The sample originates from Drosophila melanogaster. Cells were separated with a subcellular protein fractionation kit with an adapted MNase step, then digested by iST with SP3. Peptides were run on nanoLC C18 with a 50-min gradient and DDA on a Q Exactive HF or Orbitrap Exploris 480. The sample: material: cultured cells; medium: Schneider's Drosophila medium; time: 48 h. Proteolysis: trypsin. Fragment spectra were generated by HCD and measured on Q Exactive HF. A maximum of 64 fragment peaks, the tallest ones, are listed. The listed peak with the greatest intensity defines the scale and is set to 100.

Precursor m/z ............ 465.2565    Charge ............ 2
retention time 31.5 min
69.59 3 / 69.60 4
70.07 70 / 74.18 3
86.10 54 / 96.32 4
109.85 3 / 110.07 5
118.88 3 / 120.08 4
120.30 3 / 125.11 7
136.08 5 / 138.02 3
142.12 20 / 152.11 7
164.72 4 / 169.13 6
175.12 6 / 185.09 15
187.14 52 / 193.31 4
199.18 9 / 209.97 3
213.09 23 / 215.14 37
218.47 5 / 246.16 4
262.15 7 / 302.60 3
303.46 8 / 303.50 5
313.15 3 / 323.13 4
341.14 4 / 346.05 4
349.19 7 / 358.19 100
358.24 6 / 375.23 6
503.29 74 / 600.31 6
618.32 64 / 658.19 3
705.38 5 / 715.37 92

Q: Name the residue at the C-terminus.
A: R (arginine).

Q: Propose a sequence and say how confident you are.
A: LTPDGALSR
Est. probability: 99%
Close rivals: none

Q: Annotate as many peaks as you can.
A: 70.07 = Imm-P | 86.10 = Imm-L/I | 175.12 = y1 | 185.09 = internal PD-CO | 187.14 = a2 | 213.09 = internal PD | 215.14 = b2 | 262.15 = y2 | 341.14 = internal PDGA | 349.19 = y7-H2O^2+ | 358.19 = y7^2+ | 375.23 = y3 | 503.29 = y5 | 600.31 = y6-H2O | 618.32 = y6 | 715.37 = y7

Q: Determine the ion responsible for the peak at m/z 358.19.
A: m/z 358.19 is assigned as y7^2+, that is, the last 7 residues (PDGALSR), charge 2+.

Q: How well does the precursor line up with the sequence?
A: A theoretical m/z of 465.2562 puts the error at +0.7 ppm.